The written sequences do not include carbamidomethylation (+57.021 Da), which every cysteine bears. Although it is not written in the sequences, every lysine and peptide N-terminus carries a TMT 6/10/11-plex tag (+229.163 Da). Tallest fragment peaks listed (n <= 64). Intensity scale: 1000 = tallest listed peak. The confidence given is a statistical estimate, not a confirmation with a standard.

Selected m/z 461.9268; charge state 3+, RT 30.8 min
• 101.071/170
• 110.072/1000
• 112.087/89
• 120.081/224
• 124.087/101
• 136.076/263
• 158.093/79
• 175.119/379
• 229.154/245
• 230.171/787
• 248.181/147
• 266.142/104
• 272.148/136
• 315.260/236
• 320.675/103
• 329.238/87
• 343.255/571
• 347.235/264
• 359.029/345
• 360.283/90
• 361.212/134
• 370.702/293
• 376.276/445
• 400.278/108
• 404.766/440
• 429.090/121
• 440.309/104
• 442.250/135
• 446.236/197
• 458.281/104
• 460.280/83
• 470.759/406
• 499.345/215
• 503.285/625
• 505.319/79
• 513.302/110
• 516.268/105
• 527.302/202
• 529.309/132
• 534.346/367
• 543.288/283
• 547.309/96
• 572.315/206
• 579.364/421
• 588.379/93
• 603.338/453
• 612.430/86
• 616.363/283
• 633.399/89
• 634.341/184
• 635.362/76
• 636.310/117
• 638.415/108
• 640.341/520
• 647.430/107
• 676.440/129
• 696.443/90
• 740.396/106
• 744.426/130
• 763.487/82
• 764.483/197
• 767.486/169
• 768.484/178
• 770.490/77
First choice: ICLQPPPSSR (prob. 99%)
Calculated mass: 1382.7543 Da
Precursor error: +3.1 ppm
Measured neutral mass: 1382.759 Da
Order not shown by the fragments: L3-Q4, P7-S9
Explained peaks:
• 101.071/170 <Q immonium>
• 110.072/1000 <n/a>
• 112.087/89 <R-NH3 immonium>
• 120.081/224 <n/a>
• 124.087/101 <n/a>
• 136.076/263 <n/a>
• 158.093/79 <y1-NH3>
• 175.119/379 <y1>
• 229.154/245 <n/a>
• 230.171/787 <tag ion>
• 248.181/147 <n/a>
• 266.142/104 <n/a>
• 272.148/136 <y5 2+>
• 315.260/236 <a1>
• 320.675/103 <y6 2+>
• 329.238/87 <n/a>
• 343.255/571 <b1>
• 347.235/264 <n/a>
• 359.029/345 <n/a>
• 360.283/90 <n/a>
• 361.212/134 <n/a>
• 370.702/293 <n/a>
• 376.276/445 <n/a>
• 400.278/108 <n/a>
• 404.766/440 <n/a>
• 429.090/121 <n/a>
• 440.309/104 <n/a>
• 442.250/135 <n/a>
• 446.236/197 <y4>
• 458.281/104 <n/a>
• 460.280/83 <n/a>
• 470.759/406 <n/a>
• 499.345/215 <n/a>
• 503.285/625 <b2>
• 505.319/79 <n/a>
• 513.302/110 <n/a>
• 516.268/105 <n/a>
• 527.302/202 <n/a>
• 529.309/132 <n/a>
• 534.346/367 <n/a>
• 543.288/283 <y5>
• 547.309/96 <n/a>
• 572.315/206 <n/a>
• 579.364/421 <n/a>
• 588.379/93 <a3>
• 603.338/453 <n/a>
• 612.430/86 <n/a>
• 616.363/283 <n/a>
• 633.399/89 <n/a>
• 634.341/184 <n/a>
• 635.362/76 <n/a>
• 636.310/117 <n/a>
• 638.415/108 <n/a>
• 640.341/520 <y6>
• 647.430/107 <n/a>
• 676.440/129 <n/a>
• 696.443/90 <n/a>
• 740.396/106 <n/a>
• 744.426/130 <b4>
• 763.487/82 <n/a>
• 764.483/197 <n/a>
• 767.486/169 <n/a>
• 768.484/178 <n/a>
• 770.490/77 <n/a>

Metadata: The material is from Rattus norvegicus. Enzyme used for proteolysis: trypsin. Spectra were recorded on Q Exactive HF using HCD fragmentation.